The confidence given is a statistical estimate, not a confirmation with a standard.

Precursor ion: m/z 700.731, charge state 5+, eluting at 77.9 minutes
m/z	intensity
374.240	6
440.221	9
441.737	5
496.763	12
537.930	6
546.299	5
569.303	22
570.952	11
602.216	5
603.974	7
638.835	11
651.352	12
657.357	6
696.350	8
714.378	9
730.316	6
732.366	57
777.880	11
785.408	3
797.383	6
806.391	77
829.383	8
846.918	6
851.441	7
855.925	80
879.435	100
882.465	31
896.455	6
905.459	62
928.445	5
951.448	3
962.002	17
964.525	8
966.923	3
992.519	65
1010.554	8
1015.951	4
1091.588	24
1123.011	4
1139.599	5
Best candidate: DVVVDLVCYRRNGHNEMDEPMFTQPLMYK (prob. 60%); or none of these (prob. 40%)
Labelled peaks:
mz,ion
651.352,y5+
1123.011,b19++

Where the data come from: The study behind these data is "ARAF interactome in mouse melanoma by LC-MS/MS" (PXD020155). The sample material stems from Mus musculus. Recorded for this sample: strain: NRAS-mutated mouse melanoma cells; material: cultured melanoma cells; medium: HAM F-12 with 10% fetal bovine serum; extract: anti-ARAF immunoprecipitation, on-bead tryptic digest. For digestion, trypsin was used. Acquisition: HCD on Q Exactive HF-X.